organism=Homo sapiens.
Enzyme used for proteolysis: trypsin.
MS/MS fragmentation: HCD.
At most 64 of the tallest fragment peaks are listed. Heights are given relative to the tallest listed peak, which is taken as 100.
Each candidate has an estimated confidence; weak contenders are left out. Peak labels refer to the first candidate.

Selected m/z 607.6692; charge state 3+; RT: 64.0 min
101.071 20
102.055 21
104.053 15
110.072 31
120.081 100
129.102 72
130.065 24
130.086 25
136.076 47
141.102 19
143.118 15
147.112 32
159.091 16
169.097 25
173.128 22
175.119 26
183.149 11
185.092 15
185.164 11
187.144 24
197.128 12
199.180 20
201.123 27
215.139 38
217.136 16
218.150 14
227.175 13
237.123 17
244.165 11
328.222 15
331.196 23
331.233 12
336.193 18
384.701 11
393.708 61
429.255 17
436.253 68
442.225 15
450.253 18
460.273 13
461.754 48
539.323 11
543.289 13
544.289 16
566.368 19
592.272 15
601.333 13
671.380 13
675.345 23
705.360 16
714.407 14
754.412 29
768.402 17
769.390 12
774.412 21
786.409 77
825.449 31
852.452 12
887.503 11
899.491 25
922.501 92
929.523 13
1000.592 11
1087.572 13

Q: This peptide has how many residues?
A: Length: 16 residues.

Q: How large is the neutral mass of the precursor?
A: 1819.986 Da. Working: subtract the proton mass 1.00728 from the m/z, then multiply by 3.

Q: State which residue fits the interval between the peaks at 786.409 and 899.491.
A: The spacing comes out at 113.082. That corresponds to leucine or isoleucine (L/I), residue mass 113.084.

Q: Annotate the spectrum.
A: 102.055 immonium E; 120.081 immonium F; 129.102 y1-H2O+; 130.086 y1-NH3+; 141.102 PA-CO internal; 147.112 y1+; 169.097 PA internal; 201.123 y2-NH3+; 218.150 y2+; 331.233 y3+; 336.193 b6++; 384.701 b7-H2O++; 393.708 b7++; 429.255 b4+; 450.253 b8++; 460.273 y4+; 461.754 y8++; 592.272 PAFFE internal; 671.380 b6+; 705.360 PAFFEL internal; 754.412 y6+; 768.402 b7-H2O+; 786.409 b7+; 825.449 y7+; 899.491 b8+; 922.501 y8+

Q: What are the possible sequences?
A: RSGKLEDIPAFFELAK [99%]

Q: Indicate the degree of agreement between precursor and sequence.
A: The calculated m/z comes out at 607.6684, for an error of +1.4 ppm.